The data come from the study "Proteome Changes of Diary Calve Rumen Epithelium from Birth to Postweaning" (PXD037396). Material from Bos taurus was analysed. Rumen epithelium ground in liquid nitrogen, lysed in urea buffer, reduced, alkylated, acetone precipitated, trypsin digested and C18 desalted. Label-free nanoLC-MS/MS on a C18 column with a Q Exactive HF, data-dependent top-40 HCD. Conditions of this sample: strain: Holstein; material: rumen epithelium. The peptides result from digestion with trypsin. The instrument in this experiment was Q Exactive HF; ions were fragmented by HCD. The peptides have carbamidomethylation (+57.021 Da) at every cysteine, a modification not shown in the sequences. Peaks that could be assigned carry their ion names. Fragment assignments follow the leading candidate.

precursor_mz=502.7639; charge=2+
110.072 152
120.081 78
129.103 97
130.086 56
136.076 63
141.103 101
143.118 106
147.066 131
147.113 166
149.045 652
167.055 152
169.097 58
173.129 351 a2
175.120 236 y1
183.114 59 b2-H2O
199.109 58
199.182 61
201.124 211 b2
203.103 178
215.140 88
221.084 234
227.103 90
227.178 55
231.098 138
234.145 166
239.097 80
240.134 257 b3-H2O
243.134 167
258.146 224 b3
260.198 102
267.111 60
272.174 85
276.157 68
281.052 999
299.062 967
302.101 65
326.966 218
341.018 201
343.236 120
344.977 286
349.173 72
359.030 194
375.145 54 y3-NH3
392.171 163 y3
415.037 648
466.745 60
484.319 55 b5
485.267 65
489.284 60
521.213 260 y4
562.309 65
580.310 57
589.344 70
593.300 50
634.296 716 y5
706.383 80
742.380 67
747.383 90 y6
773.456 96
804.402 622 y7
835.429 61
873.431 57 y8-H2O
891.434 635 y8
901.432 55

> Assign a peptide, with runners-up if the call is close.
LSGILECGR (very likely, 90%)

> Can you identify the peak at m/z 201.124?
m/z 201.124 is assigned as b2, that is, the first 2 residues (LS), charge 1+.

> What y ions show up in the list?
y1, y3, y4, y5, y6, y7 and y8.

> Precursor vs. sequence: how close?
The theoretical m/z is 502.7633, which gives an error of +1.2 ppm.

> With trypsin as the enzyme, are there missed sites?
None present.